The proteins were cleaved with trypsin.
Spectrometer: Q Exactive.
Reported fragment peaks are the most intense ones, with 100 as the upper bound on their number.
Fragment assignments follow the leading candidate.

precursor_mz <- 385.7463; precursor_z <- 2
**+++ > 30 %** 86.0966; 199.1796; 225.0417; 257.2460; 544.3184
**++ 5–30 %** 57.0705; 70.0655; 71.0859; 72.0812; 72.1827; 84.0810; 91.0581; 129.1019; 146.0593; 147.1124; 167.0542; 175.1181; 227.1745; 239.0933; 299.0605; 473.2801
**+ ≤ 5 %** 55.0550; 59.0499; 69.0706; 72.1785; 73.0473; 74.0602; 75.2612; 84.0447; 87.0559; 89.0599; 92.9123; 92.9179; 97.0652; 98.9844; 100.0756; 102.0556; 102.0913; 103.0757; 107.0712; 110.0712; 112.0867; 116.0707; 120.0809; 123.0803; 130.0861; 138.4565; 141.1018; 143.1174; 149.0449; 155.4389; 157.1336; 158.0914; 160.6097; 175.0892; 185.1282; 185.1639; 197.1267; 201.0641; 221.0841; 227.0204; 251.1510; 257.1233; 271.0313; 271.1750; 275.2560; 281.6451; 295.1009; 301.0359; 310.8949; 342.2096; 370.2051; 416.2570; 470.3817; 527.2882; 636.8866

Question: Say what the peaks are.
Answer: 86.0966 = imm(L/I), 544.3184 = y6, 199.1796 = a2, 175.1181 = y1, 227.1745 = b2, 473.2801 = y5, 257.1233 = internal-AGGA, 271.1750 = y2-17, 416.2570 = y4, 527.2882 = y6-17, 342.2096 = y3-17, 112.0867 = imm(R-17), 158.0914 = y1-17

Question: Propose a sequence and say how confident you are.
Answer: LIAGGAIR - 0.98

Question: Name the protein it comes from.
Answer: Putative 2-deoxycytidine 5-triphosphate deaminase (NITMOv2_4080, A0A0K2GHY9), residues 18 to 25.

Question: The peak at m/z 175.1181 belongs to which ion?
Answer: m/z 175.1181 corresponds to y1, i.e. the last residue (R), charge 1+.